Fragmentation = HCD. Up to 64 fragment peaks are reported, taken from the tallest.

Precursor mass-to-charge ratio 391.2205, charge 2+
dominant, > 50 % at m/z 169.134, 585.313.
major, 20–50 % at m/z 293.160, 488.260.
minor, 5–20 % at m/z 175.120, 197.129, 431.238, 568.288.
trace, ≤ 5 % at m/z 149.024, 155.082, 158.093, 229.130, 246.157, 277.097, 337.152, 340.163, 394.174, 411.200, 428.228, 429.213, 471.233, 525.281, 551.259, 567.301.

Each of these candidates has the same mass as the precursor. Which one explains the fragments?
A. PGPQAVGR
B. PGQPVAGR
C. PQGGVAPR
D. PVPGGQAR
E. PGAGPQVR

(D)

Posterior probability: 99%
Peak assignments: internal PG = 155.082 | y1-17 = 158.093 | a2 = 169.134 | y1 = 175.120 | b2 = 197.129 | y2-17 = 229.130 | y2 = 246.157 | y6^2 = 293.160 | internal PGGQ = 340.163 | internal PGGQA = 411.200 | y4 = 431.238 | y5-17 = 471.233 | y5 = 488.260 | y6-17 = 568.288 | y6 = 585.313